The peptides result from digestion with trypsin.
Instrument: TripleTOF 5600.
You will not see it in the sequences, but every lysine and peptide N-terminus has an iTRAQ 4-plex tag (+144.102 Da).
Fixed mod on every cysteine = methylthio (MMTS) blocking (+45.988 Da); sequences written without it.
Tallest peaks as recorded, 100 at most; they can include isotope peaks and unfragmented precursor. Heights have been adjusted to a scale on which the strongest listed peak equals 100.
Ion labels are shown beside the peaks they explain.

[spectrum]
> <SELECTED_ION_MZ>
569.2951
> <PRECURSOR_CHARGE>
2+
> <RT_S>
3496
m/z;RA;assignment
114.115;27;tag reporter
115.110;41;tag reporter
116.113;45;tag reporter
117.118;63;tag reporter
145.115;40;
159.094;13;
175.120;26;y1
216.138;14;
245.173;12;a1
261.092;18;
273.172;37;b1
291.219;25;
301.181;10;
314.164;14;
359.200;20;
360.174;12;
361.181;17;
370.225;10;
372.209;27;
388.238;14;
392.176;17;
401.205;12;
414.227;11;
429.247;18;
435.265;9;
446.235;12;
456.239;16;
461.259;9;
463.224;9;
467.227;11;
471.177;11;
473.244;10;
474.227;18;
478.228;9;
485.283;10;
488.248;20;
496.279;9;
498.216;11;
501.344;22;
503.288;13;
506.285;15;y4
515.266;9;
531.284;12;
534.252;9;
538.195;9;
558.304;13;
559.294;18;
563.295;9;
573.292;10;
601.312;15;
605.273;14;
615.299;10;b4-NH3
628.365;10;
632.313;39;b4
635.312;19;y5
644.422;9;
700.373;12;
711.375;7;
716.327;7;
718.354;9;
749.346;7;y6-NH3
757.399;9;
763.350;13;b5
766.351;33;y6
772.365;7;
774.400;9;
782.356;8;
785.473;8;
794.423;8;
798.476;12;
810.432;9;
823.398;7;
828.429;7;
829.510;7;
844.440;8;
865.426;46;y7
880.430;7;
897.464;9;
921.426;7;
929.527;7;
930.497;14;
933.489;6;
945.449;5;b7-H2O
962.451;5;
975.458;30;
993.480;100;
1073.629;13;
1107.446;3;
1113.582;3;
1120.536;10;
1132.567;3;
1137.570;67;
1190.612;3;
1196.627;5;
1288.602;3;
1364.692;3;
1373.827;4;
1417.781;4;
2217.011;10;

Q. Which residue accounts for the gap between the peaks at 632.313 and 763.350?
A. The residue mass of methionine (M) is 131.040, which matches the gap of 131.037.

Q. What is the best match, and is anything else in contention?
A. QVMEMVTR
Match confidence: almost certain

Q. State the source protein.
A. Aconitate hydratase A (DN052_06115, A0A2W1K6Y0), residues 331 to 338; it is shared, with other genes numbering 1.